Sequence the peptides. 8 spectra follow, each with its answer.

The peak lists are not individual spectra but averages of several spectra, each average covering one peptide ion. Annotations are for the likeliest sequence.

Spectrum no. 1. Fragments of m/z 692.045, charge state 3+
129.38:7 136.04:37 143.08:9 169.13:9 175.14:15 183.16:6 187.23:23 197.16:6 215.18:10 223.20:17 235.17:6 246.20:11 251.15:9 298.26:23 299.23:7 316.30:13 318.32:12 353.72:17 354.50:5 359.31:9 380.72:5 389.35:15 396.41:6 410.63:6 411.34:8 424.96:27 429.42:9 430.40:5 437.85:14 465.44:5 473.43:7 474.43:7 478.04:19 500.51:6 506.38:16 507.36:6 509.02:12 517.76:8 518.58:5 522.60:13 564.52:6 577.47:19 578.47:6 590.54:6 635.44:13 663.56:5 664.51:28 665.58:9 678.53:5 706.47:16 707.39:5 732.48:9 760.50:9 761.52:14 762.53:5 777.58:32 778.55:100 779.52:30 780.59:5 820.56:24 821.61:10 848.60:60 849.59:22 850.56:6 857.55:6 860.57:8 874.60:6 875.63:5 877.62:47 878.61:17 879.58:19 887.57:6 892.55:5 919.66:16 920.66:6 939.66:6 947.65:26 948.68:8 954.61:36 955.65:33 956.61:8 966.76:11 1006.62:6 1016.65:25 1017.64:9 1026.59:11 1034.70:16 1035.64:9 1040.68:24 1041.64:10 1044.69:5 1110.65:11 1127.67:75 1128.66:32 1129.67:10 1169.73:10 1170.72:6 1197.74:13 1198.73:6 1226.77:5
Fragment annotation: 136.04 -> imm. Y, 143.08 -> b2, 175.14 -> y1, 246.20 -> y2, 359.31 -> y3, 389.35 -> b8^2, 396.41 -> b4, 424.96 -> b9^2, 474.43 -> b10^2, 506.38 -> y4, 507.36 -> y4+i, 509.02 -> b11-H2O^2, 564.52 -> y10^2, 577.47 -> y5, 590.54 -> b12-H2O^2, 663.56 -> b7, 664.51 -> y6, 665.58 -> y6+i, 760.50 -> b8-NH3 or y7-H2O, 761.52 -> y7-NH3, 762.53 -> y7-NH3+i, 777.58 -> b8, 778.55 -> y7, 779.52 -> y7+i, 820.56 -> a9, 848.60 -> b9, 849.59 -> b9+i, 860.57 -> y8-NH3, 877.62 -> y8, 878.61 -> y8+i, 947.65 -> b10, 948.68 -> b10+i, 966.76 -> y18^2, 1016.65 -> b11-H2O, 1017.64 -> b11-H2O+i, 1034.70 -> b11, 1035.64 -> b11+i, 1040.68 -> y9, 1041.64 -> y9+i, 1110.65 -> y10-NH3, 1127.67 -> y10, 1128.66 -> y10+i, 1197.74 -> b12, 1198.73 -> b12+i, 1226.77 -> y11
Call: AAPRPLGNAVSYVNSAFLAR
How sure: almost certain
Next best: -
Mods: none
Formula: C93H148N28O26
Backbone bonds with an ion: 15 of 19
Order not shown by the fragments: P3-R4, P5-G7

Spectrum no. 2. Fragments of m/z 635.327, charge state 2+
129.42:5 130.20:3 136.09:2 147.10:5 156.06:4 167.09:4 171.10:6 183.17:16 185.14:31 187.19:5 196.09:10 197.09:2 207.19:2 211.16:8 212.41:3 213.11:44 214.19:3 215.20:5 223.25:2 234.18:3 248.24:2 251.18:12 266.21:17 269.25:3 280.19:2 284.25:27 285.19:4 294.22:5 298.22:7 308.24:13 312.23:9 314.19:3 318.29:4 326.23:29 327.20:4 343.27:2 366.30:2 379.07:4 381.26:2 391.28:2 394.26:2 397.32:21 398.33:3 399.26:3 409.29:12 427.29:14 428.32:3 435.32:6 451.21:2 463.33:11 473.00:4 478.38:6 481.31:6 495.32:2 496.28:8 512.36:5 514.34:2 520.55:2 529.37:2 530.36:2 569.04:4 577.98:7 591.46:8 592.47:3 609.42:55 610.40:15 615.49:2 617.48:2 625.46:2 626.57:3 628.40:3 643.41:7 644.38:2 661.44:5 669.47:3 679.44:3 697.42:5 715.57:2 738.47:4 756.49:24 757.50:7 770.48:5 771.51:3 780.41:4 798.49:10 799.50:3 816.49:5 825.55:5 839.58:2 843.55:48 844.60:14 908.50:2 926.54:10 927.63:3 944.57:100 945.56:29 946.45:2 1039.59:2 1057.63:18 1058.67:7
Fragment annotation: 147.10 -> y1, 185.14 -> a2, 196.09 -> b2-NH3, 213.11 -> b2, 266.21 -> y2-H2O, 284.25 -> y2, 298.22 -> a3, 308.24 -> b3-H2O, 326.23 -> b3, 397.32 -> y3, 398.33 -> y3+i, 399.26 -> a4, 409.29 -> b4-H2O, 427.29 -> b4, 428.32 -> b4+i, 495.32 -> y4-NH3, 496.28 -> b5-H2O, 512.36 -> y4, 514.34 -> b5, 591.46 -> y5-H2O, 609.42 -> y5, 610.40 -> y5+i, 643.41 -> b6-H2O, 644.38 -> b6-H2O+i, 661.44 -> b6, 738.47 -> y6-H2O, 756.49 -> y6, 757.50 -> y6+i, 825.55 -> y7-H2O, 843.55 -> y7, 844.60 -> y7+i, 926.54 -> y8-H2O, 927.63 -> y8-H2O+i, 944.57 -> y8, 945.56 -> y8+i, 1039.59 -> y9-H2O, 1057.63 -> y9, 1058.67 -> y9+i
Call: DPITSFPDLHK
How sure: almost certain
Next best: -
Mods: none
Formula: C58H88N14O18
Backbone bonds with an ion: 9 of 10
Order not shown by the fragments: D1-P2

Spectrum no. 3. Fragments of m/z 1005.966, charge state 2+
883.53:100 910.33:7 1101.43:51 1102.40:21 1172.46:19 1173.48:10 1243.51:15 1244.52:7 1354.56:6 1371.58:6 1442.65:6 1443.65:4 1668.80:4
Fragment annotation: 883.53 -> y17^2, 910.33 -> b10, 1101.43 -> y10, 1102.40 -> y10+i, 1172.46 -> y11, 1173.48 -> y11+i, 1243.51 -> y12, 1244.52 -> y12+i, 1354.56 -> y13-NH3, 1371.58 -> y13, 1442.65 -> y14, 1443.65 -> y14+i, 1668.80 -> y16
Call: ASSPPEAQAAPVAEDEQGEK
How sure: highly likely
Next best: -
Mods: none
Formula: C83H131N23O35
Backbone bonds with an ion: 7 of 19
Order not shown by the fragments: A1-S3, P5-E6, P11-K20

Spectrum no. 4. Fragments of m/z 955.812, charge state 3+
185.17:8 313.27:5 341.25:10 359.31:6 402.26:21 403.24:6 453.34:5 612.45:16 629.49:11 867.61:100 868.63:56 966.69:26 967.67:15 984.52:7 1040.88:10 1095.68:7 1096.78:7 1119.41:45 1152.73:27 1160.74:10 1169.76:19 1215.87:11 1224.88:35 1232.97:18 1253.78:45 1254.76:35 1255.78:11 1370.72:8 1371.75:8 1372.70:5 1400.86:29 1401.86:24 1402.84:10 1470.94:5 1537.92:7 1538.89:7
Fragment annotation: 402.26 -> b4, 403.24 -> b4+i, 612.45 -> y6, 629.49 -> b6, 867.61 -> y9, 868.63 -> y9+i, 966.69 -> y10, 967.67 -> y10+i, 1095.68 -> y11, 1119.41 -> y21^2, 1152.73 -> y12, 1232.97 -> y23^2, 1253.78 -> y13, 1254.76 -> y13+i, 1400.86 -> y14, 1401.86 -> y14+i, 1537.92 -> y15, 1538.89 -> y15+i
Call: C(cam)GALQVLDLEDNHFTGEVPSALGGLPR
How sure: highly likely
Next best: -
Mods: carbamidomethylation on C1
Formula: C124H197N35O41S
Backbone bonds with an ion: 10 of 26
Order not shown by the fragments: C1-L4, Q5-V6, L7-N12, P19-A21, L22-R27

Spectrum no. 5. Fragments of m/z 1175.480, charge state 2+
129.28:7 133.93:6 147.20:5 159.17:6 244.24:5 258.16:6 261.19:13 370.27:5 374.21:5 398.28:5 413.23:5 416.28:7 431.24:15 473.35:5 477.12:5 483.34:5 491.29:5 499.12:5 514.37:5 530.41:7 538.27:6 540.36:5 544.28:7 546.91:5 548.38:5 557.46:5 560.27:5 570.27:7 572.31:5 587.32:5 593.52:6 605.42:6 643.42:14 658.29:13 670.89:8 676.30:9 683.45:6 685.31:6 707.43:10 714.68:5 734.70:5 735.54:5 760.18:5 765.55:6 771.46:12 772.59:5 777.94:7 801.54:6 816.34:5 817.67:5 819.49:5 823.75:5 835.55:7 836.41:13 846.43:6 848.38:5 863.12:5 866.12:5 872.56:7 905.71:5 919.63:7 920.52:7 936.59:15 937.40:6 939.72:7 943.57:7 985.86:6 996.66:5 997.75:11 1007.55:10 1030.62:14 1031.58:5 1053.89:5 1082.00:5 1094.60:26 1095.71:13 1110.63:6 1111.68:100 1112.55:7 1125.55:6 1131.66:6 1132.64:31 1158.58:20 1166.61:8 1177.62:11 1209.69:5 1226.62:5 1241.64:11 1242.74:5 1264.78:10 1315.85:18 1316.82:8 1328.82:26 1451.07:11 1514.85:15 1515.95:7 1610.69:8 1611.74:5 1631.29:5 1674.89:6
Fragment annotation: 147.20 -> y1, 159.17 -> imm. W, 261.19 -> y2, 370.27 -> b4-H2O, 374.21 -> y3, 413.23 -> y4-H2O, 431.24 -> y4, 560.27 -> y5, 587.32 -> b6-H2O, 605.42 -> b6, 658.29 -> b7-H2O, 676.30 -> b7, 707.43 -> y6, 835.55 -> y8, 836.41 -> b8, 936.59 -> y9, 937.40 -> y9+i, 1007.55 -> y10, 1094.60 -> y11, 1095.71 -> y11+i, 1166.61 -> prec-H2O^2, 1241.64 -> y12, 1242.74 -> y12+i, 1328.82 -> y13, 1514.85 -> y14, 1515.95 -> y14+i, 1674.89 -> y15
Call: DQGSC(cam)GAC(cam)WSFSATGAM(ox)EGINK
How sure: almost certain
Next best: -
Mods: carbamidomethylation on C5, carbamidomethylation on C8 and oxidation on M17
Formula: C95H144N28O36S3
Backbone bonds with an ion: 15 of 21
Order not shown by the fragments: D1-G6, G15-A16

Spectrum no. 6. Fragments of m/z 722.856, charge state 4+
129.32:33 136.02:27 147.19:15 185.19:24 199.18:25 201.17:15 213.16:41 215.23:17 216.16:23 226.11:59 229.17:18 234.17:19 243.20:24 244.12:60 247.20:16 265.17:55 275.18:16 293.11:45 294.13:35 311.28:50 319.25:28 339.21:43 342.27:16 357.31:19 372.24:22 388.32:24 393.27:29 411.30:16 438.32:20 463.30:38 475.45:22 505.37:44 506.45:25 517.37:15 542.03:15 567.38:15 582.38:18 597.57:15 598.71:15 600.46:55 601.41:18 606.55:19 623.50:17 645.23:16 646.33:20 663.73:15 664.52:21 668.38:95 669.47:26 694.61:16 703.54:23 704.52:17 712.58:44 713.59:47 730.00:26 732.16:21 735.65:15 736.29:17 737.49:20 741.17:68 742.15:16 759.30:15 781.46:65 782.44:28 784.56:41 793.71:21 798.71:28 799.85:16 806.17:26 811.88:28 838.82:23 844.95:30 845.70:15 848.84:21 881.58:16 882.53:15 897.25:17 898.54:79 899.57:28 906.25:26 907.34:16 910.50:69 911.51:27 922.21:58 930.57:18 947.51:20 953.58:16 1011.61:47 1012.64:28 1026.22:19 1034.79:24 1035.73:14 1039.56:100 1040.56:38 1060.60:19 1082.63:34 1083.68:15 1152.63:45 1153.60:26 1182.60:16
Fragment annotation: 147.19 -> y1, 216.16 -> a2 or y2-H2O, 226.11 -> b2-H2O, 234.17 -> y2, 244.12 -> b2, 339.21 -> b3-H2O, 357.31 -> b3 or y6^2, 411.30 -> b7^2, 438.32 -> b4-H2O, 463.30 -> y4, 542.03 -> y10^2, 567.38 -> b5-H2O, 582.38 -> y5-H2O, 600.46 -> y5, 601.41 -> y5+i, 606.55 -> y11^2, 712.58 -> y13^2, 713.59 -> y6, 741.17 -> y14^2, 784.56 -> y7, 798.71 -> y15^2, 898.54 -> y8, 899.57 -> y8+i, 906.25 -> y17^2, 947.51 -> b9-H2O, 1011.61 -> y9, 1012.64 -> y9+i, 1034.79 -> y20^2, 1060.60 -> b10-H2O, 1082.63 -> y10, 1083.68 -> y10+i, 1152.63 -> y22^2
Call: ENIVEVHSGINTDGPDEALNALHTQSK
How sure: almost certain
Next best: -
Mods: none
Formula: C121H194N36O46
Backbone bonds with an ion: 17 of 26
Order not shown by the fragments: E1-N2, I3-E5, V6-H7, S8-I10, N11-T12, P15-D16, T24-Q25

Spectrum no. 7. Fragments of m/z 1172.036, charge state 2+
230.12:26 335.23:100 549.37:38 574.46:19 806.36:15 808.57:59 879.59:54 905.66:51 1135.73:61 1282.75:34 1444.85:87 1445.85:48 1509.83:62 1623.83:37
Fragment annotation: 230.12 -> y2-H2O, 335.23 -> y3, 549.37 -> y5, 574.46 -> b5-NH3, 808.57 -> y8, 879.59 -> y9, 1135.73 -> y12, 1282.75 -> y13, 1623.83 -> y16
Call: DFVQTEDPEM(ox)GAQASTATISTK
How sure: highly likely
Next best: -
Mods: oxidation on M10
Formula: C97H155N25O40S
Backbone bonds with an ion: 7 of 21
Order not shown by the fragments: D1-E6, D7-E9, G11-Q13, S15-A17, T18-I19, S20-K22

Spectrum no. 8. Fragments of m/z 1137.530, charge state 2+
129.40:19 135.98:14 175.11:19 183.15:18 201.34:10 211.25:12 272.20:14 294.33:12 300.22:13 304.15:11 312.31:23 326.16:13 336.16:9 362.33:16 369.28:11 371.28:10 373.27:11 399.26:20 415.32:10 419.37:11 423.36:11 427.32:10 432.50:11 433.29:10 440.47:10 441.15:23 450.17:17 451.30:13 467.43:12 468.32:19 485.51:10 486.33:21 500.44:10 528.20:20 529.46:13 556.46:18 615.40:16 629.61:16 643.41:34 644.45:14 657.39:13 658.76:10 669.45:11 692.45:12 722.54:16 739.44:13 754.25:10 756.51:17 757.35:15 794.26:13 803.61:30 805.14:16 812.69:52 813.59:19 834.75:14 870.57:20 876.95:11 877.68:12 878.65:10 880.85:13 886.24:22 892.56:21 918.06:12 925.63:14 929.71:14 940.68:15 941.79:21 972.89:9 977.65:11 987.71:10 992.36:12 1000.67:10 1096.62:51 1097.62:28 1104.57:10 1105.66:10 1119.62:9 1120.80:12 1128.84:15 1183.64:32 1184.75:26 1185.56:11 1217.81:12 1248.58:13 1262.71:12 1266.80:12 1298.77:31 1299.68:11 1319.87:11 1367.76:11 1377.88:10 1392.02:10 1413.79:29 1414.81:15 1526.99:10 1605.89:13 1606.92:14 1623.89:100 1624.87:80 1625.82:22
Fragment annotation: 312.31 -> b3-H2O, 362.33 -> y4, 399.26 -> b4-H2O, 486.33 -> b5-H2O, 556.46 -> y6, 643.41 -> y7, 644.45 -> y7+i, 739.44 -> y8-NH3, 756.51 -> y8, 812.69 -> y16^2, 870.57 -> y9, 886.24 -> y17^2, 929.71 -> y18^2, 1096.62 -> y11, 1097.62 -> y11+i, 1128.84 -> prec-H2O^2, 1183.64 -> y12, 1184.75 -> y12+i, 1298.77 -> y13, 1299.68 -> y13+i, 1413.79 -> y14, 1414.81 -> y14+i, 1605.89 -> y16-H2O, 1623.89 -> y16, 1624.87 -> y16+i
Call: ESLSSFPIDDSPENISGHGTGK
How sure: almost certain
Next best: -
Mods: none
Formula: C96H148N26O38
Backbone bonds with an ion: 12 of 21
Order not shown by the fragments: E1-S4, P7-I8, P12-E13, G17-H18, G19-K22

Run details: Species of origin: Zea mays. Fragmentation method: HCD. Fragment m/z values are accurate only to about 0.5.